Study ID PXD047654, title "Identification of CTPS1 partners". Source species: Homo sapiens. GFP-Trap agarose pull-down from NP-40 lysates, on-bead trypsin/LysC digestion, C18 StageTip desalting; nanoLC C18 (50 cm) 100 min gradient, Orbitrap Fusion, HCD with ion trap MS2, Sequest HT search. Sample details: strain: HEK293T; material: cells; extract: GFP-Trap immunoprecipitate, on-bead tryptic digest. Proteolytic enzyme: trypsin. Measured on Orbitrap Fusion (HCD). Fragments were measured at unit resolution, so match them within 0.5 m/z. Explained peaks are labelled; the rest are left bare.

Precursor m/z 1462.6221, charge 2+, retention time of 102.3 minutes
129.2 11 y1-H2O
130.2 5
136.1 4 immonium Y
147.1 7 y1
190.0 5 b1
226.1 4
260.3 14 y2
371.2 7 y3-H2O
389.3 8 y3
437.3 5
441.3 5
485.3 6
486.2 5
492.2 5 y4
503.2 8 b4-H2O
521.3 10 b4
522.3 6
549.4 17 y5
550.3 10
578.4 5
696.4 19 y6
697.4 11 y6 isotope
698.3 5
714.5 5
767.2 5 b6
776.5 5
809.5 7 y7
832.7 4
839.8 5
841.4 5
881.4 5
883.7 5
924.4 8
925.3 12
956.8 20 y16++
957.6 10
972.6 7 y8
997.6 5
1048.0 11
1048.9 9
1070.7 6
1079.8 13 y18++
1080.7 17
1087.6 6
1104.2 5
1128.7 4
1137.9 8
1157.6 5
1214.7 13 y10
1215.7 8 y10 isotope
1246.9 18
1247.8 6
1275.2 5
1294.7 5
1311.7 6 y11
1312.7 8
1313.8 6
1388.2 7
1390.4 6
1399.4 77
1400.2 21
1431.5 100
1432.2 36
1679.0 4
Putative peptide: [Acetyl]-M[Oxidation]EDSMDMDM[Oxidation]SPLRPQNYLFGCELK (confidence 0.70) / [Acetyl]-M[Oxidation]EDSMDM[Oxidation]DMSPLRPQNYLFGCELK (confidence 0.25)
The fragments leave the site open.
Protein match: Nucleophosmin (NPM1, P06748)
Position in protein: 1-24
Species: Homo sapiens
Neutral mass: 2923.230 Da